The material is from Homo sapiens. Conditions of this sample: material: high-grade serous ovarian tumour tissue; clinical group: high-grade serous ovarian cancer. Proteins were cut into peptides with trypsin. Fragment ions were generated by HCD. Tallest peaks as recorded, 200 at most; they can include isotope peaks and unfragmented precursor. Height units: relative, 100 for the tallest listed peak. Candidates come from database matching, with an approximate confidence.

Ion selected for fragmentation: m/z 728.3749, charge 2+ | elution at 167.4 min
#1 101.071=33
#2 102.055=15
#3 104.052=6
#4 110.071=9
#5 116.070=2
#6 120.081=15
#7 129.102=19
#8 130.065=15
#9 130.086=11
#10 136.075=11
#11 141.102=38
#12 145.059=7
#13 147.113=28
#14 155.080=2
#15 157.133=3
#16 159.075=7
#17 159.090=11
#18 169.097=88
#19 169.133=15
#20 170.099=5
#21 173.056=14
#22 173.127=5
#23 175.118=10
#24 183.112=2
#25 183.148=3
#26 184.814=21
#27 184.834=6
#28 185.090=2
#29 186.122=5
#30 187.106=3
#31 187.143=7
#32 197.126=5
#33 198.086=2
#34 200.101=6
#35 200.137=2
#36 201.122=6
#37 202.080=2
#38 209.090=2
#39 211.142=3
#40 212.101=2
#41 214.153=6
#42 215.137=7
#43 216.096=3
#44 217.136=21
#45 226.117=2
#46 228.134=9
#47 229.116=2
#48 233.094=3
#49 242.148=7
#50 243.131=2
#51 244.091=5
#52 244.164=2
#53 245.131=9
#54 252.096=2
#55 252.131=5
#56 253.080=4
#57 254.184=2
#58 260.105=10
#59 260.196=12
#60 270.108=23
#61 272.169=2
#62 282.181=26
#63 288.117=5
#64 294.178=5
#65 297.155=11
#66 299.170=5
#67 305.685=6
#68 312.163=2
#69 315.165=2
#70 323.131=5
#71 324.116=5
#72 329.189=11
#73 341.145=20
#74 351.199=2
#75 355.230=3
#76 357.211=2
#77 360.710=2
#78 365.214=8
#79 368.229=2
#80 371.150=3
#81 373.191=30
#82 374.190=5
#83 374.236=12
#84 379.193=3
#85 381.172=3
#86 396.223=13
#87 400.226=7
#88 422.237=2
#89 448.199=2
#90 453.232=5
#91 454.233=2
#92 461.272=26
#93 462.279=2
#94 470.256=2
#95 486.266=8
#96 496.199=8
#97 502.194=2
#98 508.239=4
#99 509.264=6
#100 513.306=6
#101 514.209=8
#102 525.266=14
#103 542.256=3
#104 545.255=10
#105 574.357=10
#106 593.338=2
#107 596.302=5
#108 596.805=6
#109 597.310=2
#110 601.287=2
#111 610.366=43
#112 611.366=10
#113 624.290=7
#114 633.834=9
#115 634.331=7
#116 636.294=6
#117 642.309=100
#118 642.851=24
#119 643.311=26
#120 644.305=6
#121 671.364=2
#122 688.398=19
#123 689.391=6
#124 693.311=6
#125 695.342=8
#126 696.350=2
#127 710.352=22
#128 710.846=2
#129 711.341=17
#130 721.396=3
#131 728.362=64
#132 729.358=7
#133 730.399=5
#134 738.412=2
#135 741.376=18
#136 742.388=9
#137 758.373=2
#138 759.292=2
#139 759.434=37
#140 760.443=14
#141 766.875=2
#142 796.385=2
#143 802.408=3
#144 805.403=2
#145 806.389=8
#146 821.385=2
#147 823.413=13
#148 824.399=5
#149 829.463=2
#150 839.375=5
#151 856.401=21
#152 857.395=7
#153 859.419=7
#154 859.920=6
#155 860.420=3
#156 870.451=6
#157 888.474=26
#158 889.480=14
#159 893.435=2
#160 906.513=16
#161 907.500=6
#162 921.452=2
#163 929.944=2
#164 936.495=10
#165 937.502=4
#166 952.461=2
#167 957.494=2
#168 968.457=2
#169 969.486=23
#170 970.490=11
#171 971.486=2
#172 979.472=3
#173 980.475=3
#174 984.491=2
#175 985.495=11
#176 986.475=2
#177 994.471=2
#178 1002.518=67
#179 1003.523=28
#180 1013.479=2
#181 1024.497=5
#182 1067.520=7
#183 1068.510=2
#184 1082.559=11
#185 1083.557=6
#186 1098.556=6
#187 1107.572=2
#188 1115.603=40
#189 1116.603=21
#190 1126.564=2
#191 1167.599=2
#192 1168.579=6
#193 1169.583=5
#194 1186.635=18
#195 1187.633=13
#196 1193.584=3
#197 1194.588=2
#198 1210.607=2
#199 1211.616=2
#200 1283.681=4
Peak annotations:
y1 147.113
y2 260.196
y3 374.236
y4 461.272
y5 574.357
y6 688.398
y7 759.434
y8 888.474
y9 1002.518
y10 1115.603
y11 1186.635
b1 173.056
b2 270.108
b3 341.145
y1-H2O 129.102
y1-NH3 130.086
y3-NH3 357.211
y9-NH3 985.495
y12-NH3++ 633.834
b2-H2O 252.096
b3-H2O 323.131
a1 145.059
int. PAL 282.181
int. NLS-H2O 297.155
int. ALN 299.170
int. NLS 315.165
int. PALN 396.223
int. PALNE 525.266
int. PALNEA 596.302
immonium E 102.055
y4 isotope 462.279
int. PALNEA isotope 597.310
y12-NH3++ isotope 634.331
y7 isotope 760.443
y8 isotope 889.480
y9 isotope 1003.523
y10 isotope 1116.603
y11 isotope 1187.633
Proposed sequence: (+43.01)-EPALNEANLSNLK
Posterior probability: 99%
Molecular formula: C61H102N18O23 | Calculated monoisotopic mass: 1454.7365 Da | Bond coverage: 12 of 12